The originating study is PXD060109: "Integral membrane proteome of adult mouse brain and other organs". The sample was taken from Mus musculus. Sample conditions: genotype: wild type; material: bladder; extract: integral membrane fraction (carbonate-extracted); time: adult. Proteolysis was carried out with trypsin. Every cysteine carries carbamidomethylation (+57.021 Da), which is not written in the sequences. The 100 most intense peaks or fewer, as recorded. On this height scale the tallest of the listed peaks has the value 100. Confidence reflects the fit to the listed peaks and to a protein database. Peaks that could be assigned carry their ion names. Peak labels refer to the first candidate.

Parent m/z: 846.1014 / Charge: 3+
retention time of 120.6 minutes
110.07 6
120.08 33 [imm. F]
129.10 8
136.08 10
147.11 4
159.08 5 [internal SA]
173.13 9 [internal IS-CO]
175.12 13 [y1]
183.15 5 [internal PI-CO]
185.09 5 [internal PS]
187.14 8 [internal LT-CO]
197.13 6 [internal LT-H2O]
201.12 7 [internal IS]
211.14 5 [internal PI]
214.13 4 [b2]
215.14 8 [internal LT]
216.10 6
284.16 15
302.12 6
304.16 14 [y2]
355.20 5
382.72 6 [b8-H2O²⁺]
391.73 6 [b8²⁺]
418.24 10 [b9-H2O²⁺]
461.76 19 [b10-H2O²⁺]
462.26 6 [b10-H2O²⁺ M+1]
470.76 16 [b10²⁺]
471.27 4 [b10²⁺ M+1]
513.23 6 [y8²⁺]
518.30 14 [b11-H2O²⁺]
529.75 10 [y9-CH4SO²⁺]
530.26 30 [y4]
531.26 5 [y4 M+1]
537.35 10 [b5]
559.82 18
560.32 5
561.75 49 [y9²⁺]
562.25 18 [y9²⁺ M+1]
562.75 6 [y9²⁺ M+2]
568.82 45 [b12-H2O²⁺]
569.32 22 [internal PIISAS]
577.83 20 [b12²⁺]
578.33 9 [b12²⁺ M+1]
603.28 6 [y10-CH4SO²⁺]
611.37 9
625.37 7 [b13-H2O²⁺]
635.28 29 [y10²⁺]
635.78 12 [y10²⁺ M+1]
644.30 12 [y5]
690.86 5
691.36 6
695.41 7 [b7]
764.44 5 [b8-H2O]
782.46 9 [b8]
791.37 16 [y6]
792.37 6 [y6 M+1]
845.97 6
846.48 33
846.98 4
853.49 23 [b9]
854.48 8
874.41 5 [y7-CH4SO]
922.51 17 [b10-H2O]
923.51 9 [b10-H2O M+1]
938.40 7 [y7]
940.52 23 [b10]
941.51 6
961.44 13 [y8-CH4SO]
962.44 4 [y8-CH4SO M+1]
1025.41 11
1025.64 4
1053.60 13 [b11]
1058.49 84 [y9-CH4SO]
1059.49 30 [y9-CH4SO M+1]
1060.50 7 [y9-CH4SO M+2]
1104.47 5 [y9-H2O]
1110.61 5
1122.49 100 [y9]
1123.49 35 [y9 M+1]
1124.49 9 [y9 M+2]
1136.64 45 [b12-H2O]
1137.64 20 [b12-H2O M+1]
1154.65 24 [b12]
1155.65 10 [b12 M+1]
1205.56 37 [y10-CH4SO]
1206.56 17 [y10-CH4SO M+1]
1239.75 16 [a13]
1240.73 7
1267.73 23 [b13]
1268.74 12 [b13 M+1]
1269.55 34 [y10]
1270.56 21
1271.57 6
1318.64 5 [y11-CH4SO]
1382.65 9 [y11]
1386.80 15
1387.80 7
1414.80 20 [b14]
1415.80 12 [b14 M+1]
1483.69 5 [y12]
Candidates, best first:
1. GRPIISASASLTIFPSM(ox)FNPEER (0.99)
Modifications: oxidation on M17
Theoretical neutral mass: 2535.2792 Da
Intensity explained: 84%
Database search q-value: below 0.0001
Species: Mus musculus
Observed mass: 2535.282 Da
Order taken from the database: G1-R2, P3-I5, S6-A7, P20-E21